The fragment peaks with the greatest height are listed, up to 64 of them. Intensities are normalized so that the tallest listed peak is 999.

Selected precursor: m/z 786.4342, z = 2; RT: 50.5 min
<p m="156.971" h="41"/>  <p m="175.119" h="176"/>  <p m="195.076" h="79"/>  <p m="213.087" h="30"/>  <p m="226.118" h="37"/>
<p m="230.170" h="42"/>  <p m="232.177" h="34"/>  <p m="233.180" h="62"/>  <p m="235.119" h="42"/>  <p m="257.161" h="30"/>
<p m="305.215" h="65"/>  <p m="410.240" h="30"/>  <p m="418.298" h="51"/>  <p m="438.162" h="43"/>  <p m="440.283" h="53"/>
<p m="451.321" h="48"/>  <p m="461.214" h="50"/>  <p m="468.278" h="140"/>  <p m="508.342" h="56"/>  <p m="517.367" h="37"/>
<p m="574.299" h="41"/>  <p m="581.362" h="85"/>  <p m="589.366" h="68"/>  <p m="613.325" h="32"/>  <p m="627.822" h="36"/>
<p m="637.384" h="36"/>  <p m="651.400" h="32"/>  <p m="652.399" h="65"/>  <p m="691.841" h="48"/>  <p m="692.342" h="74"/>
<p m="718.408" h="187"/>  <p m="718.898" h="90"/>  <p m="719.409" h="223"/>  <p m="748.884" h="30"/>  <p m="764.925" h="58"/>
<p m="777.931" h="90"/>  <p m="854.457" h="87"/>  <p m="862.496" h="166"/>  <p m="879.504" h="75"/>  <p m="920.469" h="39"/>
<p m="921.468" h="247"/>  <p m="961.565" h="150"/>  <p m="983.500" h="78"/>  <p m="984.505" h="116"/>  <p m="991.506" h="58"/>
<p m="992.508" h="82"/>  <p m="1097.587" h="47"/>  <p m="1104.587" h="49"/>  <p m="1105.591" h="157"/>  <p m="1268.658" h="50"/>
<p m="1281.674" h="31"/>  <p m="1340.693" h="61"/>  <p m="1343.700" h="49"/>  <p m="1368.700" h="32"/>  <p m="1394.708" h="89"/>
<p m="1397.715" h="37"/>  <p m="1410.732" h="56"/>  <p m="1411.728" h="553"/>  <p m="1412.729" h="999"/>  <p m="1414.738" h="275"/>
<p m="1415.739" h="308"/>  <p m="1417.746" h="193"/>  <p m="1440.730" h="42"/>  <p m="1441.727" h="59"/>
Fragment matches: 175.119 [y1 +R], 589.366 [y5], 718.408 [y6 +E], 920.469 [y8 +SD], 991.506 [y9 +A], 1104.587 [y10 +L], 468.278 [b1 +[TMTpro]-Y], 581.362 [b2 +L], 652.399 [b3 +A], 854.457 [b5 +SD], 983.500 [b6 +E], 257.161 [y2-NH3], 440.283 [a1], 305.215 [whole tag]
Ranking:
#1 [TMTpro]-YLASDEITTVR	0.99
Modified residues: a TMTpro tag on the N-terminus; Backbone bonds with an ion: 6 of 10; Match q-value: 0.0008; Peptide ends: one end was not made by the enzyme; Residues the ladder does not order: S4-D5, I7-V10

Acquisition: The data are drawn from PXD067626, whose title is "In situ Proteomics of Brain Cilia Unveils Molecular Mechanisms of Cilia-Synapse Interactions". Taxonomy: Mus musculus. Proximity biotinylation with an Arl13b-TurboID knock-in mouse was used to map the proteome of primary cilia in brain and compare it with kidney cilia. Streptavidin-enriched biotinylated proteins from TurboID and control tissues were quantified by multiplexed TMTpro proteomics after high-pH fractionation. Experimental condition: extract: streptavidin-enriched biotinylated proteins; fraction: fraction 4. The peptides come from proteins digested with trypsin. Which fragmentation method? HCD.